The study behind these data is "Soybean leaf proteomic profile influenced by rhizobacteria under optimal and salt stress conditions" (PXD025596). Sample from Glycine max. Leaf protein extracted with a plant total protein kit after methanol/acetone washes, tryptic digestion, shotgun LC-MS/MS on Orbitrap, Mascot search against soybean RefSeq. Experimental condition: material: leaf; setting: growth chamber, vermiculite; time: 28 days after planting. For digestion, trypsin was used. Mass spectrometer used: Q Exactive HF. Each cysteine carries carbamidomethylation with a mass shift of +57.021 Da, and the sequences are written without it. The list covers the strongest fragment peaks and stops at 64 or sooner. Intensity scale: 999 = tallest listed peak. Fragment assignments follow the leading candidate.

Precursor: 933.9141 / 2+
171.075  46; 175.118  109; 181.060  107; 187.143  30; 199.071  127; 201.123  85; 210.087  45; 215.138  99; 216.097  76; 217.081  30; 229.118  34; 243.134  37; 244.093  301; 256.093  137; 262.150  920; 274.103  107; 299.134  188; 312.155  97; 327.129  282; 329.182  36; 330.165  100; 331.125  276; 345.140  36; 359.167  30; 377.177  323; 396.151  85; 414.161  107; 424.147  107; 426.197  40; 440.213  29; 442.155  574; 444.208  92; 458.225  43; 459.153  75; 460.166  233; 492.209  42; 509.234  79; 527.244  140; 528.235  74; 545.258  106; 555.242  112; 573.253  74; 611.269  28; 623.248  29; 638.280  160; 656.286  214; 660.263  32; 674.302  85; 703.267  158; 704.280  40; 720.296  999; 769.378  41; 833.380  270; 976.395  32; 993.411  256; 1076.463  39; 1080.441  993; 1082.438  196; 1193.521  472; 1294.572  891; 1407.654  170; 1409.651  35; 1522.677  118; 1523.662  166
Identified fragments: 720.296 is y6, 1080.441 is y9, 262.150 is y2, 1294.572 is y11, 442.155 is b5-H2O, 1193.521 is y10, 377.177 is y3, 244.093 is internal GAD, 327.129 is b4-H2O, 331.125 is internal SGAD, 833.380 is y7, 993.411 is y8, 460.166 is b5, 656.286 is b7-H2O, 1407.654 is y12, 703.267 is y6-NH3, 256.093 is b3-H2O, 199.071 is b2-H2O, 1522.677 is y13, 555.242 is b6-H2O, 175.118 is y1, 274.103 is b3, 545.258 is a6, 330.165 is internal DIT, 215.138 is internal IT, 312.155 is internal DIT-H2O, 201.123 is internal LS, 674.302 is b7, 216.097 is internal SGA, 459.153 is internal PMDD, 573.253 is b6, 492.209 is y4, 345.140 is b4, 229.118 is internal DI, 217.081 is b2, 359.167 is y3-H2O, 187.143 is internal IT-CO, 623.248 is y5
Putative IDs: {"ESGADITLSCLPMDDSR": "99%"}
Precursor mass error: +0.1 ppm | Intensity explained: 82% | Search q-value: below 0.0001 | Order not fixed by the main ion series: E1-S2